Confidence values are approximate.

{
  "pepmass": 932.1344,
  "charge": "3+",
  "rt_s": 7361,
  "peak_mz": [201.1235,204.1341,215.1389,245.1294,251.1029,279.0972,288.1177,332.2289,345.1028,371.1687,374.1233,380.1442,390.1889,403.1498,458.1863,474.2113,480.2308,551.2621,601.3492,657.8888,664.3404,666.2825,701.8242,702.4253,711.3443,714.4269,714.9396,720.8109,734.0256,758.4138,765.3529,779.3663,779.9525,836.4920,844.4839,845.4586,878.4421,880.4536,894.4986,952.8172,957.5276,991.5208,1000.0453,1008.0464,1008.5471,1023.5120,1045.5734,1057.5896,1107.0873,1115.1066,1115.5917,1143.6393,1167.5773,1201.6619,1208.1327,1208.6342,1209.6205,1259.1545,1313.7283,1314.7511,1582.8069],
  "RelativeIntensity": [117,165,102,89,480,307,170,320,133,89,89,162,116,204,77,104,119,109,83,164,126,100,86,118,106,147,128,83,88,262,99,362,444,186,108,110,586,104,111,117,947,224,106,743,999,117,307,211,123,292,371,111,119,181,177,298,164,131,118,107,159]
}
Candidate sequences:
1. DYTGEDVTPENFLAVLRGDAEAVKGK [0.90]
Mods: none
Calculated monoisotopic mass: 2793.3821 Da
Precursor error: -0.3 ppm
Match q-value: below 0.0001
Protein's organism: Mus musculus
Neutral mass: 2793.381 Da
Order not shown by the fragments: D1-Y2, G4-E5, P9-E10, N11-L13, A14-V15, L16-D19, A20-V23, G25-K26
Peak assignments:
204.1341	y2 +GK
332.2289	y3 +K
702.4253	y7
1143.6393	y11
1313.7283	y13 +AV
844.4839	y16++ +NFL
957.5276	y18++ +PE
1008.0464	y19++ +T
1057.5896	y20++ +V
1115.1066	y21++ +D
1208.1327	y23++ +GE
279.0972	b2 +DY
380.1442	b3 +T
251.1029	a2
288.1177	internal TGE
1008.5471	y19++ M+1
1208.6342	y23++ M+1

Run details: In terms of species, the sample is from Mus musculus. Protease for the digest: trypsin. Acquisition details: instrument Orbitrap Exploris 480, fragmentation HCD.